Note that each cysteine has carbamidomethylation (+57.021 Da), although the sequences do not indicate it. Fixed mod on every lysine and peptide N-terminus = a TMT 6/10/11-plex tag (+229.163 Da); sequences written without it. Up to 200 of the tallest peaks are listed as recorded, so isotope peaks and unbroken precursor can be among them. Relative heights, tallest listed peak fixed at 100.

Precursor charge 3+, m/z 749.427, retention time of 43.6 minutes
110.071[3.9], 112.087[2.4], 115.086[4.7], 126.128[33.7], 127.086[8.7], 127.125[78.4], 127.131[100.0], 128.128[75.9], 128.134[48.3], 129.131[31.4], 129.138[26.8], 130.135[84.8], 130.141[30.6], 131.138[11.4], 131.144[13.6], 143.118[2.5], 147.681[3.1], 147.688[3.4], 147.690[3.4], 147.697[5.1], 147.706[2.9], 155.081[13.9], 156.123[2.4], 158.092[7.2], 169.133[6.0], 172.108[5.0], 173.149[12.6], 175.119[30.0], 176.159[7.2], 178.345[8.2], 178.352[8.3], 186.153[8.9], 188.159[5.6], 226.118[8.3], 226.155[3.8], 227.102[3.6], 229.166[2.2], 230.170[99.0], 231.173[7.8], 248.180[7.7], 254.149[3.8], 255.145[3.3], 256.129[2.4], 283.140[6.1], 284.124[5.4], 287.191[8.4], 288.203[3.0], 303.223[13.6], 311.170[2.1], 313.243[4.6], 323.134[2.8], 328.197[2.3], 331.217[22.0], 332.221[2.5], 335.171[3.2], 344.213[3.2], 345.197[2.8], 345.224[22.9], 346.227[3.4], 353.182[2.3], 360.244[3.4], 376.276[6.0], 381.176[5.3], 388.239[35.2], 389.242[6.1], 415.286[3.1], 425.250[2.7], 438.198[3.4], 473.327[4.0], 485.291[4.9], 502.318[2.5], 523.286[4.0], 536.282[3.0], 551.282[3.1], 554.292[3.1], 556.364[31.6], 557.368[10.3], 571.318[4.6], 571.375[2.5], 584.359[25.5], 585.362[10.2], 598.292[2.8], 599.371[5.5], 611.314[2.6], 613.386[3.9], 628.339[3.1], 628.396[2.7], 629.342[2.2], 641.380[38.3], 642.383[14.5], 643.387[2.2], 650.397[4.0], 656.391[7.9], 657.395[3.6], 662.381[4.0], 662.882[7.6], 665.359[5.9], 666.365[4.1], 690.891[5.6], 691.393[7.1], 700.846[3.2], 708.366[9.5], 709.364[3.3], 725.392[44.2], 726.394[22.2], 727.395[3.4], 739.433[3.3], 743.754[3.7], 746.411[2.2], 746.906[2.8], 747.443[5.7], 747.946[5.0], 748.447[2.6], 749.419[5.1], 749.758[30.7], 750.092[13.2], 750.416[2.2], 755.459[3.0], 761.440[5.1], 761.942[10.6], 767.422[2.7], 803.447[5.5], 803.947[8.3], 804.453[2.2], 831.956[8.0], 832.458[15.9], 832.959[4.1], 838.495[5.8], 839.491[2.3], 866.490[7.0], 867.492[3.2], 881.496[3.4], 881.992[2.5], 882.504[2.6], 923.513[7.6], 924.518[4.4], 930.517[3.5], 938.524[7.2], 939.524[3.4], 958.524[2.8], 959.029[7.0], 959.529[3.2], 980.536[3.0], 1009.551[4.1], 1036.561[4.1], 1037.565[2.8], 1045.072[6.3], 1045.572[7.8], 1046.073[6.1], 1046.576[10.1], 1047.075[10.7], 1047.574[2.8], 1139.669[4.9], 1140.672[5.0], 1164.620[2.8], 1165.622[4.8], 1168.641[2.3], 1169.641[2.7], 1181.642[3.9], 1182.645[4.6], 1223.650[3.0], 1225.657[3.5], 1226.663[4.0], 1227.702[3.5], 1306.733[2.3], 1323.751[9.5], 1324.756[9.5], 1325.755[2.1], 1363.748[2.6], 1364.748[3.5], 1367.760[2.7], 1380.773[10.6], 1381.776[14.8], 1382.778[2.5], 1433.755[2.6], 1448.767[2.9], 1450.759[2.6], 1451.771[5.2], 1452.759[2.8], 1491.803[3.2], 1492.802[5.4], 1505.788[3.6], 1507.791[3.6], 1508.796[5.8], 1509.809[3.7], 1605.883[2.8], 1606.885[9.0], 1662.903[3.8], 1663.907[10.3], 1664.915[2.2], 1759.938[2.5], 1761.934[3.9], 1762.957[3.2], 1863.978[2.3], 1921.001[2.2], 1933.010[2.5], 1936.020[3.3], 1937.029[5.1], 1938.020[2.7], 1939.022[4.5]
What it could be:
#1 TGPVGPQGPSGKPGPEGLR 99%
PTMs: only the fixed ones
Molecular formula: C93[13C]8H166N26[15N]2O29
Explained intensity: 70%
Bonds covered: 15 of 18
Neutral mass: 2245.259 Da
Order not shown by the fragments: P6-Q7, P9-S10, P15-E16
Peak identities: 112.087 immonium R-NH3; 126.128 reporter; 127.125 reporter; 127.131 reporter; 128.128 reporter; 128.134 reporter; 129.131 reporter; 129.138 reporter; 130.135 reporter; 130.141 reporter; 131.138 reporter; 131.144 reporter; 158.092 y1-NH3; 175.119 y1; 230.170 intact tag; 231.173 intact tag isotope; 254.149 int GPV; 283.140 int GPQ; 284.124 int GPE; 288.203 y2; 303.223 a1; 311.170 int GPVG; 328.197 y3-NH3; 331.217 b1; 332.221 b1 isotope; 345.224 y3; 346.227 y3 isotope; 360.244 a2; 381.176 int PGPE; 388.239 b2; 389.242 b2 isotope; 438.198 int PGPEG; 485.291 b3; 502.318 int SGK; 536.282 int PVGPQG; 551.282 int PGPEGL; 554.292 y5-NH3; 556.364 a4; 557.368 a4 isotope; 571.318 y5; 584.359 b4; 585.362 b4 isotope; 599.371 int PSGK; 611.314 y6-NH3; 613.386 a5; 628.339 y6; 629.342 y6 isotope; 641.380 b5; 642.383 b5 isotope; 643.387 b5 2nd isotope; 662.381 y11(2+); 690.891 y12(2+); 691.393 y12(2+) isotope; 708.366 y7-NH3; 709.364 y7-NH3 isotope; 725.392 y7; 726.394 y7 isotope; 727.395 y7 2nd isotope; 743.754 parent-NH3(3+); 746.411 y13-NH3(2+); 746.906 y13-NH3(2+) isotope; 761.440 b12(2+); 803.447 y14(2+); 803.947 y14(2+) isotope; 804.453 y14(2+) 2nd isotope; 831.956 y15(2+); 838.495 a7; 839.491 a7 isotope; 866.490 b7; 867.492 b7 isotope; 881.496 y16(2+); 881.992 y16(2+) isotope; 923.513 b8; 924.518 b8 isotope; 958.524 y18(2+); 1139.669 y9; 1140.672 y9 isotope; 1164.620 b11; 1306.733 y11-NH3; 1323.751 y11; 1324.756 y11 isotope; 1325.755 y11 2nd isotope; 1363.748 y12-NH3; 1364.748 y12-NH3 isotope; 1380.773 y12; 1381.776 y12 isotope; 1382.778 y12 2nd isotope; 1491.803 y13-NH3; 1492.802 y13-NH3 isotope; 1605.883 y14; 1662.903 y15

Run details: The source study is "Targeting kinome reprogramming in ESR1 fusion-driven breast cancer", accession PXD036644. Species listed for the study: Homo sapiens and Mus musculus. Digest: trypsin. Peptides were fragmented with HCD and the spectra were recorded on LTQ Orbitrap.